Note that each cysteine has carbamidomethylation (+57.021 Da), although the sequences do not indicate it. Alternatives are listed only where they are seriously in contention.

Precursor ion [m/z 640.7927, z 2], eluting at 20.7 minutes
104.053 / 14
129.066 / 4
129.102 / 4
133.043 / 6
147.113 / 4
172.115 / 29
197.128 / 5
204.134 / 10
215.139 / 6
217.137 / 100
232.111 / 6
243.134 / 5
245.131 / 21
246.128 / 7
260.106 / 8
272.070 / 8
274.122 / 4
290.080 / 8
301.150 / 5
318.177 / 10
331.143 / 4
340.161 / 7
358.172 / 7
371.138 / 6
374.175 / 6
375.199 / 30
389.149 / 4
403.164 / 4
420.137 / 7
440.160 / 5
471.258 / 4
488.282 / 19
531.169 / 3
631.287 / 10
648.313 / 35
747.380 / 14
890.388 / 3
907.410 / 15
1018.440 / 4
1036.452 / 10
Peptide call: MLECVCLGNGK 99%
Modifications: only the fixed ones
Precursor error: -1.1 ppm
Protein: Fibronectin (FN1, P02751)
Protein positions: 164-174
Protein's organism: Homo sapiens
Neutral mass: 1279.571 Da
Assignments: immonium M at 104.05; y1-H2O at 129.10; immonium C(cam) at 133.04; y1 at 147.11; y2 at 204.13; LE-CO internal at 215.14; a2 at 217.14; CV-CO internal at 232.11; LE internal at 243.13; b2 at 245.13; CL-CO internal at 246.13; CV internal at 260.11; EC-H2O internal at 272.07; CL internal at 274.12; EC internal at 290.08; y3-NH3 at 301.15; y3 at 318.18; CLG internal at 331.14; y4-NH3 at 358.17; ECV-H2O internal at 371.14; b3 at 374.18; y4 at 375.20; ECV internal at 389.15; LEC internal at 403.16; CVC internal at 420.14; y5-NH3 at 471.26; y5 at 488.28; y6-NH3 at 631.29; y6 at 648.31; y7 at 747.38; y8-NH3 at 890.39; y8 at 907.41; y9-H2O at 1018.44; y9 at 1036.45

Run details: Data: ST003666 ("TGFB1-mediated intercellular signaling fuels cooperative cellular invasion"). The sample comes from Homo sapiens. Sample conditions: material: conditioned medium; strain: leader subpopulation. Enzymatic digestion was performed using trypsin. Tandem mass spectra were obtained on Thermo Orbitrap Fusion Lumos Tribrid by means of HCD fragmentation.